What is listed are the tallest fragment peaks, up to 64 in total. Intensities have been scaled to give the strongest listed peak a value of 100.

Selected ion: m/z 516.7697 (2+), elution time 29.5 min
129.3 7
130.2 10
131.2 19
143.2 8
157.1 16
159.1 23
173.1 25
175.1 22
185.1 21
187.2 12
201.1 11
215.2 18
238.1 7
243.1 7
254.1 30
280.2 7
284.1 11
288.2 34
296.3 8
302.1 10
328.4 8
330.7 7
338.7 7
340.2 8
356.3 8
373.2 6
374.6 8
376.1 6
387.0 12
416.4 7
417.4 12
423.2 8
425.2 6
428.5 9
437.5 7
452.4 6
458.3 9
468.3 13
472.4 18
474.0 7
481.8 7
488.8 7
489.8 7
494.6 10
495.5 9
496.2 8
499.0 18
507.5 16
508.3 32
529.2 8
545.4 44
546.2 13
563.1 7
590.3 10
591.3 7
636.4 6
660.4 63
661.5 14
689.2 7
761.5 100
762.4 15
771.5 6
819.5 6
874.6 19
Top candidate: ASLTDQEIR
Reliability: 99%
Modifications: none; Elemental formula: C42H73N13O17; Monoisotopic mass: 1031.5247 Da; Error: +0.1 ppm; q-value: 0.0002; Protein match: Oxidoreductase, 2Fe-2S subunit (TK0001_1881, A0A2N9AMH8); Location: 181-189; Observed mass: 1031.525 Da
Peak labels: a2 = 131.2, y1-H2O = 157.1, b2 = 159.1, y1 = 175.1, y2 = 288.2, y3 = 417.4, y4 = 545.4, y4 13C = 546.2, y5 = 660.4, y5 13C = 661.5, y6 = 761.5, y6 13C = 762.4, y7 = 874.6

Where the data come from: Derived from Methylorubrum extorquens PA1. The study examines how rare-earth elements such as La3+ regulate methanol dehydrogenases and other proteins in the phyllosphere bacterium Methylobacterium extorquens PA1. Proteomes of bacteria recovered from Arabidopsis thaliana leaves (in planta) were compared with those of bacteria grown on plates, and La3+-regulated proteins were identified in defined media. Sample details: strain: PA1; material: bacterial cells; setting: in planta (Arabidopsis thaliana phyllosphere). Cleaved with trypsin. The instrument in this experiment was Orbitrap Fusion; ions were fragmented by HCD. MS2 resolution: low (0.5 m/z tolerance).